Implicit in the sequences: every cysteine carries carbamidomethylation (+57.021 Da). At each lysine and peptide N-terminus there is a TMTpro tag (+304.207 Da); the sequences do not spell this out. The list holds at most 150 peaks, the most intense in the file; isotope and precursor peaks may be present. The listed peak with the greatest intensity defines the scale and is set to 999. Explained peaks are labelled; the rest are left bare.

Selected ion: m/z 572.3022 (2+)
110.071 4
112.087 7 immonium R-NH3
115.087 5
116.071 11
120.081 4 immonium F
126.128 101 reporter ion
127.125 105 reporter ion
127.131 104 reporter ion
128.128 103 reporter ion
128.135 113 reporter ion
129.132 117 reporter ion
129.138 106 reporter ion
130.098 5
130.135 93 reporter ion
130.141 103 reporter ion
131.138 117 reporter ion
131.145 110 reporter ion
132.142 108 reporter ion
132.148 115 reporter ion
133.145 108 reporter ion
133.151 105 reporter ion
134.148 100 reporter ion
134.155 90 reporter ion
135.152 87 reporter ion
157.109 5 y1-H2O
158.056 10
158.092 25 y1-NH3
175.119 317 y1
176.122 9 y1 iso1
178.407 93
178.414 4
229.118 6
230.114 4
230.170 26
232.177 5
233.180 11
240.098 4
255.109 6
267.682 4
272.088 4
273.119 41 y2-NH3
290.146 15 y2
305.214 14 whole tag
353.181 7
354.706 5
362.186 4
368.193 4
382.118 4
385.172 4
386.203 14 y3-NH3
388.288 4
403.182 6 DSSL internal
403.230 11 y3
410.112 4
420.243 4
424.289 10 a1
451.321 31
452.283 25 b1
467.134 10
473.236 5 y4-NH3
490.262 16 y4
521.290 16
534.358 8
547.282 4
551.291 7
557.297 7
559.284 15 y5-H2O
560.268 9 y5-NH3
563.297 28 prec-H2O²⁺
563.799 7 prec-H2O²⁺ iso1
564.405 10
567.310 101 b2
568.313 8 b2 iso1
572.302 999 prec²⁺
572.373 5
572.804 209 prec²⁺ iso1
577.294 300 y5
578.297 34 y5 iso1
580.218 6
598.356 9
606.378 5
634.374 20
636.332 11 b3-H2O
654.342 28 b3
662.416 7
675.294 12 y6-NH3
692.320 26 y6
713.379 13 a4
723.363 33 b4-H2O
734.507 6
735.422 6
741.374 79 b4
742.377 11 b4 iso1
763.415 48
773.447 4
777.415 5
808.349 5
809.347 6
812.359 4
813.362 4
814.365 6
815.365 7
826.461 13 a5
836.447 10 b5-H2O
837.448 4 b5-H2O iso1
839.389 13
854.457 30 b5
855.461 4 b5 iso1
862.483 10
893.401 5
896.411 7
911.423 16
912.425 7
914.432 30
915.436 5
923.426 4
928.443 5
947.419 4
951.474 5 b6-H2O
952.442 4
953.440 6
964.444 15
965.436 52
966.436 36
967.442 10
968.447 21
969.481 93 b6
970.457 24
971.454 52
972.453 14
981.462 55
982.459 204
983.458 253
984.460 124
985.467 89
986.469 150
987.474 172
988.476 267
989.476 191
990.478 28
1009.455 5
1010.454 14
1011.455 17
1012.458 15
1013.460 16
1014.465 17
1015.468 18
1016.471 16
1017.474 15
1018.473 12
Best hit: FDSSLDR
ID confidence: high
Elemental formula: C43[13C]7H79N11[15N]2O17; From protein: Peptidyl-prolyl cis-trans isomerase FKBP4 (FKBP4, Q02790); Observed mass: 1142.590 Da; Order not shown by the fragments: none

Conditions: Material from Homo sapiens was analysed. The digest was prepared with trypsin. The mass spectrometer used was Orbitrap Fusion Lumos, with HCD as the fragmentation method.